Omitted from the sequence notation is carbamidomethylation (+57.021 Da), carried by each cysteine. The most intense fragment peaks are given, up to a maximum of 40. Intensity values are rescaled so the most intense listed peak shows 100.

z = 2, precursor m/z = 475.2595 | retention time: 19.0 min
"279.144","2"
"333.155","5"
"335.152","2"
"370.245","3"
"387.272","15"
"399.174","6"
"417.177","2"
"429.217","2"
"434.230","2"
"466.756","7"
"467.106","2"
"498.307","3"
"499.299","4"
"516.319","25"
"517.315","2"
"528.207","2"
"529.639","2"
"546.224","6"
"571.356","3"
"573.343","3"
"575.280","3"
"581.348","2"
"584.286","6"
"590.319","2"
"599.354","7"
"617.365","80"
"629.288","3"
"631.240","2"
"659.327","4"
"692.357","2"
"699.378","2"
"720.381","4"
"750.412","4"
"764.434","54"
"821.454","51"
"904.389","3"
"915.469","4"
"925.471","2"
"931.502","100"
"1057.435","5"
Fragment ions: b3 (333.155), y3-NH3 (370.245), y3 (387.272), b4-NH3 (417.177), y4-H2O (498.307), y4 (516.319), b5-NH3 (546.224), y5-H2O (599.354), y5 (617.365), y6 (764.434), y7 (821.454)
Top candidate: QGFTEIVR (0.99)
Mods: none
Molecular formula: C42H68N12O13
Precursor error: +1.6 ppm
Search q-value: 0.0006
Species: Phytophthora nicotianae
Order not shown by the fragments: I6-R8

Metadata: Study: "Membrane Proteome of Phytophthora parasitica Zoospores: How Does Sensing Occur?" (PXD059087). Source organism: Phytophthora nicotianae. The digesting enzyme was trypsin. Acquired on timsTOF Pro.